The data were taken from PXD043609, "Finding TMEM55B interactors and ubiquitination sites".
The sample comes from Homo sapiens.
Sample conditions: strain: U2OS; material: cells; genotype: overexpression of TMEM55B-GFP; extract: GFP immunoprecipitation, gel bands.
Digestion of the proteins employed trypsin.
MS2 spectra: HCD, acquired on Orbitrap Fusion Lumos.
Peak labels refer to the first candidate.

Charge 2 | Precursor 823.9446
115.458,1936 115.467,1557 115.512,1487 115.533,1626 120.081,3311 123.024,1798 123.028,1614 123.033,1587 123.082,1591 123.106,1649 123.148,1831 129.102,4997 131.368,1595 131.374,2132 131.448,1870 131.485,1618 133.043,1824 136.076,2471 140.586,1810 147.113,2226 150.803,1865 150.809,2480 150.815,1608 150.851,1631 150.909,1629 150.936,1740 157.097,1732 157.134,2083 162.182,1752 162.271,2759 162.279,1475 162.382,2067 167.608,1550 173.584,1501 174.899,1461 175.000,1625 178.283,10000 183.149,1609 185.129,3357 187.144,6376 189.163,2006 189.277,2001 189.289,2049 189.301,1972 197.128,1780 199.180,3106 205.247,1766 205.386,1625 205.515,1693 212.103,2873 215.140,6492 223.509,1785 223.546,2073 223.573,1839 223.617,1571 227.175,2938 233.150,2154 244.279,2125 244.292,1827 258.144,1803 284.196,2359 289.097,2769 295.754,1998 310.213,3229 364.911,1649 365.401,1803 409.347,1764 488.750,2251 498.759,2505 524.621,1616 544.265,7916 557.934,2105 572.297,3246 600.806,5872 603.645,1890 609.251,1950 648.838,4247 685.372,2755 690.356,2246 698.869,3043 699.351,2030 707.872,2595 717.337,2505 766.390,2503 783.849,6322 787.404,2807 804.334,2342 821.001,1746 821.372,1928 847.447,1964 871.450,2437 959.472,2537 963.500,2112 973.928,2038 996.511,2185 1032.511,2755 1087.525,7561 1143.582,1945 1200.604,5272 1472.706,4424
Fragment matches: 544.265 [b10++] | 1087.525 [b10] | 215.140 [y2-H2O] | 600.806 [b11++] | 1200.604 [b11] | 648.838 [b12-NH3++] | 185.129 [b2] | 698.869 [b13-H2O++] | 707.872 [b13++] | 284.196 [b3] | 233.150 [y2] | 157.134 [a2] | 133.043 [Imm-C(cam)]
Putative IDs:
  ALVKENGSC[Carbamidomethyl]QIITIT 0.90
Mods: carbamidomethylation on C9
Bonds covered: 5 of 14
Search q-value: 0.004
Protein match: Polyamine-transporting ATPase 13A3 (ATP13A3, Q9H7F0)
Residues: 1212-1226
Taxon: Homo sapiens
Measured neutral mass: 1645.875 Da